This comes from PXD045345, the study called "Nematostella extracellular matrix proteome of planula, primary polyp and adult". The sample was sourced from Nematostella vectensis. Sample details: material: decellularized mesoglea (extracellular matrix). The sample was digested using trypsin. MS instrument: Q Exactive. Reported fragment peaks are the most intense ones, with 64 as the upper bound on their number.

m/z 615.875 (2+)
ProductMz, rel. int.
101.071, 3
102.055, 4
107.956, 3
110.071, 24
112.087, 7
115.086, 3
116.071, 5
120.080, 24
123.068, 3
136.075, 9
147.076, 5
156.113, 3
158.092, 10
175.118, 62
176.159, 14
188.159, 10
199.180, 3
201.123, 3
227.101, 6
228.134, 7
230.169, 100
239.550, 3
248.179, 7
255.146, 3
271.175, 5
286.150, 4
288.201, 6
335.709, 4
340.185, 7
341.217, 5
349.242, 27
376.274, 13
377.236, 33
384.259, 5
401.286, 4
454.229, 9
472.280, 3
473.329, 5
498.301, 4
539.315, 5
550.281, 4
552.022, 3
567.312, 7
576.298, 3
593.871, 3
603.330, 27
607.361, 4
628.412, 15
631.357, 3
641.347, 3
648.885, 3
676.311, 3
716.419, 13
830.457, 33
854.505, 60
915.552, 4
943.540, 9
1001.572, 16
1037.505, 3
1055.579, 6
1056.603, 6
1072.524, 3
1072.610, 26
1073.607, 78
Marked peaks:
m/z 175.118: y1 +R
m/z 288.201: y2 +I
m/z 401.286: y3 +L
m/z 628.412: y5 +IN
m/z 854.505: y7 +PE
m/z 377.236: b1 +[TMT6plex]-F
m/z 603.330: b3 +PE
m/z 716.419: b4 +I
m/z 830.457: b5 +N
m/z 943.540: b6 +L
m/z 158.092: y1-NH3
m/z 271.175: y2-NH3
m/z 384.259: y3-NH3
m/z 498.301: y4-NH3
m/z 349.242: a1
m/z 607.361: p-NH3++
m/z 227.101: int PE
m/z 228.134: int IN
m/z 340.185: int PEI
m/z 341.217: int INL
m/z 454.229: int PEIN
m/z 567.312: int PEINL
m/z 102.055: E immonium
m/z 112.087: R-NH3 immonium
m/z 120.080: F immonium
m/z 230.169: intact tag
Peptide call: [TMT6plex]-FPEINLIR
Chance of being right: 99%
Modifications: a TMT 6/10/11-plex tag on the N-terminus | Molecular formula: C55[13C]4H96N13[15N]O14 | Share of listed intensity explained: 62% | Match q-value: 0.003 | Protein: Glycosyl transferase CAP10 domain-containing protein (NEMVEDRAFT_v1g179785, A7RMI0) | Organism: Nematostella vectensis | Measured neutral mass: 1229.735 Da | Residues the ladder does not order: P2-E3